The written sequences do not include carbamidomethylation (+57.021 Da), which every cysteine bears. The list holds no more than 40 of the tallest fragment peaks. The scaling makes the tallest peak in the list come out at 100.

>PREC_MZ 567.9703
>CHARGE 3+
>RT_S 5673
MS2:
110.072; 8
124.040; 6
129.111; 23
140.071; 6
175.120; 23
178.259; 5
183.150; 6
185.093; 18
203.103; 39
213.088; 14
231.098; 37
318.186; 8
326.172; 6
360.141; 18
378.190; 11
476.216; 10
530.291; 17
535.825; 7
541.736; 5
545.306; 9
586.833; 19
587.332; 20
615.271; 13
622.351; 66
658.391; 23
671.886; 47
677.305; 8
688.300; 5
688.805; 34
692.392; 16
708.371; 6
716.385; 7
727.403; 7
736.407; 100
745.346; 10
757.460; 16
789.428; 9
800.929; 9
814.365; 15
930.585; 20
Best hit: TEEVAINRPGEAFLR [very strong]
Modified residues: none
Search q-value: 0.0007
Protein: Type IV secretion system protein (virB11a, Q2K2E2)
Location: 23-37
Residues whose order the peaks leave open: N7-R8, P9-L14
Ion assignments: 175.120 [y1], 203.103 [a2], 213.088 [b2-H2O], 231.098 [b2], 360.141 [b3], 530.291 [y9^2], 586.833 [y10^2], 587.332 [y10^2 isotope], 622.351 [y11^2], 671.886 [y12^2], 727.403 [y13-H2O^2], 736.407 [y13^2], 789.428 [y7], 800.929 [y14^2]

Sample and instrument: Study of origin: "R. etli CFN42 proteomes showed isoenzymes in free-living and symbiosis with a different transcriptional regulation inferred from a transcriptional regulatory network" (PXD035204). Source species: Rhizobium etli CFN 42. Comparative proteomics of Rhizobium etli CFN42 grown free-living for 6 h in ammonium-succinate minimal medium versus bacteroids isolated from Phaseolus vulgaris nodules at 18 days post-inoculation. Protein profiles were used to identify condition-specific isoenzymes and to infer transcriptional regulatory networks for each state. Sample conditions: strain: CFN42; material: bacteroids from root nodules; setting: symbiosis with Phaseolus vulgaris; time: 18 days post-inoculation. Digested with trypsin. The fragmentation method was HCD, and the measurements were made on LTQ.